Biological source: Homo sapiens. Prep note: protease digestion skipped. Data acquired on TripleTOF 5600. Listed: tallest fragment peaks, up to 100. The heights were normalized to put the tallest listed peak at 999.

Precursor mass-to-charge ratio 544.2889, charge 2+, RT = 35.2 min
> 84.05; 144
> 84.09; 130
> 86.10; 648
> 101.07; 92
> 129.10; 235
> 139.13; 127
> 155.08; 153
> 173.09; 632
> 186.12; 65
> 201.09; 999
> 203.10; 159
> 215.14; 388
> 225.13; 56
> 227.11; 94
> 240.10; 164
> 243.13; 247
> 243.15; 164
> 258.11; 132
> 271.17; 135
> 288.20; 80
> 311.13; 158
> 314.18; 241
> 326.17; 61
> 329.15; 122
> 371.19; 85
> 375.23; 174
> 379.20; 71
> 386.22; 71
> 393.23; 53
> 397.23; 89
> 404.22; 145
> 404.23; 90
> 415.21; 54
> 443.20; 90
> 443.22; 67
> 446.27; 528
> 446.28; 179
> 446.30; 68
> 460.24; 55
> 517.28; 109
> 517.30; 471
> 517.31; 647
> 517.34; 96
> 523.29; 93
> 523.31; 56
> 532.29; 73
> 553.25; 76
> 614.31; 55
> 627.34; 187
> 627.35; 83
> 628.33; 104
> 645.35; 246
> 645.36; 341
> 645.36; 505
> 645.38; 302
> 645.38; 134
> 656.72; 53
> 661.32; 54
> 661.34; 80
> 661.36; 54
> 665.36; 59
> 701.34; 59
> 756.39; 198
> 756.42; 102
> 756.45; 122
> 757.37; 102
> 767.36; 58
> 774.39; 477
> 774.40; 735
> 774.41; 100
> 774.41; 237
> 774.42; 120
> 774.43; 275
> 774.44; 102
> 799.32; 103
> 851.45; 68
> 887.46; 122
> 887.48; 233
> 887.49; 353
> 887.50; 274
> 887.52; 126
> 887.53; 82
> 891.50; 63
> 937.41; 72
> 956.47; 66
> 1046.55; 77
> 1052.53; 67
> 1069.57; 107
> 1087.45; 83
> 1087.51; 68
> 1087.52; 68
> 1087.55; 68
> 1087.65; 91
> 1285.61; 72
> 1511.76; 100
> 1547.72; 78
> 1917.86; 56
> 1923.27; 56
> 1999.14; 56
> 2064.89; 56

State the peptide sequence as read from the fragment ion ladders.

Precursor neutral mass is 1086.563 Da (m/z 544.2889, charge state 2+).

y series from the C-terminal end, starting value H2O + H+ (19.018):
y2 288.20: +269.18 = a gap consistent with L/I + R
y3 375.23: +87.03 = S
y4 446.27: +71.04 = A
y5 517.31: +71.04 = A
y6 645.36: +128.05 = Q
y7 774.41: +129.05 = E
y8 887.49: +113.08 = L/I
Remaining mass between the last y ion and MH+: 200.08 = a gap consistent with A + E, or C + P

b series, read from the N-terminus, beginning at a proton (1.007):
b2 201.09: +200.08 = a gap consistent with A + E
b4 443.22: +242.13 = a gap consistent with E + L/I, or K + N
b? 956.47: +513.25 = a gap (residues unknown)
Beyond the last b ion, up to the whole peptide (MH+, less water): 113.09 = L/I

From b 956.47, y 288.20 and the neutral mass: 156.09 = R

Reading, N- to C-terminus: [200.08]LEQAASRL (unresolved stretches are given as masses). Leu and Ile weigh the same, so both are written L.

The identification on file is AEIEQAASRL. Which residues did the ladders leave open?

The gap of 200.08 is AE, calculated 200.080.
The peptide's calculated mass is 1086.567 Da.

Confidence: 99%
Peak labels: a2 at 173.09 | b2 at 201.09 | y2-NH3 at 271.17 | y2 at 288.20 | int EQA-H2O at 311.13 | y6-H2O^2+ at 314.18 | int EQA at 329.15 | int IEQ at 371.19 | y3 at 375.23 | y7-NH3^2+ at 379.20 | int AASR at 386.22 | a4 at 415.21 | b4 at 443.22 | y4 at 446.27 | y5 at 517.31 | b5-H2O at 553.25 | y6-H2O at 627.35 | y6-NH3 at 628.33 | y6 at 645.36 | y7-H2O at 756.39 | y7 at 774.41 | y8 at 887.49 | b9 at 956.47